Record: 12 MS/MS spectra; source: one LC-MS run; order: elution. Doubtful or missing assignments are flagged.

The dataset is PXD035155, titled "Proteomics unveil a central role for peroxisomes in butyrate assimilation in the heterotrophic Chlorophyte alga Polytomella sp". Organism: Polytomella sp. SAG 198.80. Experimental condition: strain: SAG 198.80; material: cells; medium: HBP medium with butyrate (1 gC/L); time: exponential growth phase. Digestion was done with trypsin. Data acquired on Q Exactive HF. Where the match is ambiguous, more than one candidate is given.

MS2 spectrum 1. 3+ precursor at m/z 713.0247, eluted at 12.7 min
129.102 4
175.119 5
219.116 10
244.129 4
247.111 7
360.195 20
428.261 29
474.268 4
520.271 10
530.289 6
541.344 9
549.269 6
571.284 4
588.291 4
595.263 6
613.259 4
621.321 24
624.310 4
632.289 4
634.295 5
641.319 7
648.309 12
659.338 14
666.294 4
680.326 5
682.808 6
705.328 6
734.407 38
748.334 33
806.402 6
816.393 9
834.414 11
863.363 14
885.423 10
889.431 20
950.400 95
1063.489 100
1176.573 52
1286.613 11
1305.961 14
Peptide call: DKATATAPESGSTSVLTSANTK
P(correct): 90%
Close rivals: none
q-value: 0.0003
Labelled peaks:
m/z 129.10: y1-18
m/z 244.13: b2
m/z 520.27: y5
m/z 571.28: b6-17
m/z 588.29: b6
m/z 621.32: y6
m/z 641.32: b7-18
m/z 659.34: b7
m/z 734.41: y7
m/z 885.42: b9

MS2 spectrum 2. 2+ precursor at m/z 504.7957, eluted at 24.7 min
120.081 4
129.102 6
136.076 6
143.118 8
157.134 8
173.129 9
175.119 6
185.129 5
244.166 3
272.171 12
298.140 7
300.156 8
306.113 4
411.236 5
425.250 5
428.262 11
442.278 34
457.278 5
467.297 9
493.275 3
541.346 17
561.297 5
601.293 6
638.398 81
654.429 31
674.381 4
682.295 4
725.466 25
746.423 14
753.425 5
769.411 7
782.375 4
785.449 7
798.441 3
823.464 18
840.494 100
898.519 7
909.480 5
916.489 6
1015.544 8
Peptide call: ALADPLPGVR
P(correct): 99%
Close rivals: none
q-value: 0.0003
Labelled peaks:
m/z 157.13: a2
m/z 175.12: y1
m/z 185.13: b2
m/z 300.16: int(LAD)
m/z 411.24: y4-17
m/z 428.26: y4
m/z 541.35: y5
m/z 638.40: y6
m/z 753.43: y7

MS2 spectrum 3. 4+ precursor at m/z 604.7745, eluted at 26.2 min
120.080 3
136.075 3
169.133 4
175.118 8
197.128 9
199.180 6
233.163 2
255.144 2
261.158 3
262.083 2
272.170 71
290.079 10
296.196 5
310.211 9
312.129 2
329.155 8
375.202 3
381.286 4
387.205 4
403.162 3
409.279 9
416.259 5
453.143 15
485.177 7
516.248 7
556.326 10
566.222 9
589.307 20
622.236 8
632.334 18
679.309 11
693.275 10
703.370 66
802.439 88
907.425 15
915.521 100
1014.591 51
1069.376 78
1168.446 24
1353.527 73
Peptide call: IIC[Carbamidomethyl]EYLGGAVTC[Carbamidomethyl]DAHHMTDPR
P(correct): 90%
Close rivals: none
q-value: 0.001
Labelled peaks:
m/z 136.08: immonium Y
m/z 175.12: y1
m/z 199.18: a2
m/z 255.14: y2-17
m/z 272.17: y2
m/z 387.21: b3
m/z 516.25: b4
m/z 679.31: b5

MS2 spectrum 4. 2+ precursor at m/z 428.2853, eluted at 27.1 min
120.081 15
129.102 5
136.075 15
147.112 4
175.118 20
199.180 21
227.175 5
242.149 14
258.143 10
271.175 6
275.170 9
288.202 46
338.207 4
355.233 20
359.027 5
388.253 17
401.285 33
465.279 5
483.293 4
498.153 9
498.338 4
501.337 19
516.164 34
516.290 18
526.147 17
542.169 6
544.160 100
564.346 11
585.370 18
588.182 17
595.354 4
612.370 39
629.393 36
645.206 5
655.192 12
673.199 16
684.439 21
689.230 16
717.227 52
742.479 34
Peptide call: LLQLLQK
P(correct): 99%
Close rivals: none
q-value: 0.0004
Labelled peaks:
m/z 129.10: y1-18
m/z 147.11: y1
m/z 199.18: a2
m/z 227.18: b2
m/z 258.14: y2-17
m/z 275.17: y2
m/z 338.21: b3-17
m/z 355.23: b3
m/z 388.25: y3
m/z 483.29: int(QLLQ)
m/z 501.34: y4
m/z 612.37: y5-17
m/z 629.39: y5
m/z 742.48: y6

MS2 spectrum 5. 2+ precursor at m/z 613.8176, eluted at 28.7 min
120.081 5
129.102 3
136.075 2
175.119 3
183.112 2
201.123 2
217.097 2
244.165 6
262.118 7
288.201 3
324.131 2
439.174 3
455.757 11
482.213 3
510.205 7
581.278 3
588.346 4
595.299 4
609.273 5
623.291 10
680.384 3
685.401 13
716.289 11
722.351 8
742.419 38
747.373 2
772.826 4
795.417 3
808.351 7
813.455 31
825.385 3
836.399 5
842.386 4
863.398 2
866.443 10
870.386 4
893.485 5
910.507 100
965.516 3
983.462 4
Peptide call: FNVADHWLPK
P(correct): 90%
Close rivals: none
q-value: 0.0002
Labelled peaks:
m/z 120.08: immonium F
m/z 129.10: y1-18
m/z 244.17: y2
m/z 262.12: b2
m/z 680.38: y5
m/z 795.42: y6
m/z 842.39: a7
m/z 866.44: y7
m/z 870.39: b7
m/z 965.52: y8
m/z 983.46: b8

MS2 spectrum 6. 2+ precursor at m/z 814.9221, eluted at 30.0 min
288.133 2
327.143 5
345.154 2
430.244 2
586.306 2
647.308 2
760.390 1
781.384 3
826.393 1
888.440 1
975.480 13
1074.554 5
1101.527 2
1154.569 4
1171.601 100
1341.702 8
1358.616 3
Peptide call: WTGIPVSQLQQSER
P(correct): 99%
Close rivals: none
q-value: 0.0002
Labelled peaks:
m/z 288.13: b2
m/z 327.14: b3-18
m/z 345.15: b3
m/z 586.31: y10^2
m/z 647.31: y5
m/z 760.39: y6
m/z 888.44: y7
m/z 975.48: y8
m/z 1074.55: y9
m/z 1154.57: y10-17
m/z 1171.60: y10
m/z 1341.70: y12

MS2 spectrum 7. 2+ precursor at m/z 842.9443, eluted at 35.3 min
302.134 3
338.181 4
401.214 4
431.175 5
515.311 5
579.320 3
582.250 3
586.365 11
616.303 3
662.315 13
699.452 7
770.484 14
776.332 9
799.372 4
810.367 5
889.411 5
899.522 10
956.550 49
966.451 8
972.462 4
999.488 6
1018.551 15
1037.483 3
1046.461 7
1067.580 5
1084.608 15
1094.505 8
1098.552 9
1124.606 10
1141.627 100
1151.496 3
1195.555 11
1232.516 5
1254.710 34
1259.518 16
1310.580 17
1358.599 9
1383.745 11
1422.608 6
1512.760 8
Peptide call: TAEELGQGEAIALNLR
P(correct): 99%
Close rivals: none
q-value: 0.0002
Labelled peaks:
m/z 302.13: b3
m/z 431.18: b4
m/z 586.37: y5
m/z 699.45: y6
m/z 770.48: y7
m/z 899.52: y8
m/z 956.55: y9
m/z 1067.58: y10-17
m/z 1084.61: y10
m/z 1124.61: y11-17
m/z 1141.63: y11
m/z 1254.71: y12
m/z 1383.75: y13

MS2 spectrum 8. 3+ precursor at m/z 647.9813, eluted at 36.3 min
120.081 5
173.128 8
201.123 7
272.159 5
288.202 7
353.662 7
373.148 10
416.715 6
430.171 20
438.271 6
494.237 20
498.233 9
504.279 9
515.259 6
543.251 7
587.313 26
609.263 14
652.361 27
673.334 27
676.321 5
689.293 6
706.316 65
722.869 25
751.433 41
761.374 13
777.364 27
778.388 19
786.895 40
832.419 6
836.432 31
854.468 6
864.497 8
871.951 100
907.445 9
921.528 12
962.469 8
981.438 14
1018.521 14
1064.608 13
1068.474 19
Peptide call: FKDEIGALSGFAPDSTMR
P(correct): 90%
Close rivals: none
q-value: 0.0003
Labelled peaks:
m/z 120.08: immonium F
m/z 272.16: int(ALS)
m/z 353.66: y6^2
m/z 494.24: y4
m/z 609.26: y5
m/z 689.29: y6-17
m/z 706.32: y6
m/z 761.37: b7
m/z 981.44: y9
m/z 1018.52: b10
m/z 1068.47: y10

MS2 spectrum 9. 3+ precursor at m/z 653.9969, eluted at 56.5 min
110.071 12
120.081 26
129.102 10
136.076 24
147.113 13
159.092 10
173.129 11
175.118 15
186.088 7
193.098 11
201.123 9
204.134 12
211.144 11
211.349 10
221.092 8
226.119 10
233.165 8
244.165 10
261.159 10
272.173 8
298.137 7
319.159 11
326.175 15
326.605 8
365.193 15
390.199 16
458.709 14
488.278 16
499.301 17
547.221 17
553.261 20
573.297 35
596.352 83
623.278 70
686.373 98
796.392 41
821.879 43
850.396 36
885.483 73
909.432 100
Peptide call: GTPLDFIAHVGDLAYADGK
P(correct): 90%
Close rivals: none
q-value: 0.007
Labelled peaks:
m/z 110.07: immonium H
m/z 120.08: immonium F
m/z 129.10: y1-18
m/z 136.08: immonium Y
m/z 147.11: y1
m/z 204.13: y2
m/z 319.16: y3
m/z 365.19: int(AHVG)
m/z 390.20: y4
m/z 553.26: y5
m/z 796.39: y15^2
m/z 909.43: y9

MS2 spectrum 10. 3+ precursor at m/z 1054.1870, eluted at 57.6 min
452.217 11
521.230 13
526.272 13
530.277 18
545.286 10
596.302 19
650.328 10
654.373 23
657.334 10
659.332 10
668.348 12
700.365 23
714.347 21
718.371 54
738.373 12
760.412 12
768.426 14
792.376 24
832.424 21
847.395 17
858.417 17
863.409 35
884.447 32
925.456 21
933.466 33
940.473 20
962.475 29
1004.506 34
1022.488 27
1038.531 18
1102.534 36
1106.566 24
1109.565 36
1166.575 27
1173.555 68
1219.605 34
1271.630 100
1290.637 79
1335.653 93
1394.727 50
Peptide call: VDTTILGVDPTTASENPYIASMGIYVM[Oxidation]SAK
P(correct): 60%
Close rivals: anything else (40%)
Labelled peaks:
m/z 452.22: y4
m/z 530.28: b5
m/z 714.35: y6
m/z 884.45: y8
m/z 1102.53: y10
m/z 1109.57: y11-64
m/z 1173.56: y11

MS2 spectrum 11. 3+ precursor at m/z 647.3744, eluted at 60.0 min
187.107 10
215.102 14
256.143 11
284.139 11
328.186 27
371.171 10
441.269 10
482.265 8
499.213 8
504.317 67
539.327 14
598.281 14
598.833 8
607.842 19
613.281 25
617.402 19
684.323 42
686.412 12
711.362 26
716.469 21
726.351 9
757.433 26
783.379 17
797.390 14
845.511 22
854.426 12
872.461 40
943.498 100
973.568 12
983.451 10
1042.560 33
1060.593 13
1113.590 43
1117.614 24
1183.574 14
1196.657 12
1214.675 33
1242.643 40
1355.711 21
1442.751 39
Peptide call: DVLIITAPGSGAEVIPFLK
P(correct): 99%
Close rivals: none
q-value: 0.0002
Labelled peaks:
m/z 187.11: a2
m/z 215.10: b2
m/z 328.19: b3
m/z 441.27: b4
m/z 499.21: int(PGSGAE)
m/z 504.32: y4
m/z 598.83: y12-18^2
m/z 607.84: y12^2
m/z 617.40: y5
m/z 716.47: y6
m/z 845.51: y7
m/z 973.57: y9
m/z 1060.59: y10
m/z 1117.61: y11
m/z 1196.66: y12-18
m/z 1214.68: y12
Another precursor seems to contribute: VNPWSIEAVADAFHAAIK/3 at m/z 647.01, with y5 539.33, y7 757.43, y8 872.46, y9 943.50, y10 1042.56, y12 1242.64, y14 1442.75

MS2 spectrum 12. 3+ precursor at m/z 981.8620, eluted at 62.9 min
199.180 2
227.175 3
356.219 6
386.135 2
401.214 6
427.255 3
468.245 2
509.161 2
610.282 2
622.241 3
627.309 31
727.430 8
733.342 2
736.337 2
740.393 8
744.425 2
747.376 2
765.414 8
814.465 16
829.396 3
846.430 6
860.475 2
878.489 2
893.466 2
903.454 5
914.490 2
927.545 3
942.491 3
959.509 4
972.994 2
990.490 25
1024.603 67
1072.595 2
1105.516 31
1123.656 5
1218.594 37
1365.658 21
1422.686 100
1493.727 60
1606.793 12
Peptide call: VYLDAGNLLLNVNEYEVPISPVEAAIK
P(correct): 90%
Close rivals: none
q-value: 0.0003
Labelled peaks:
m/z 468.25: int(PVEAA)
m/z 727.43: y7
m/z 733.34: b7
m/z 814.47: y8
m/z 829.40: b8-17
m/z 846.43: b8
m/z 927.55: y9
m/z 942.49: b9-17
m/z 959.51: b9
m/z 1024.60: y10
m/z 1072.60: b10
m/z 1123.66: y11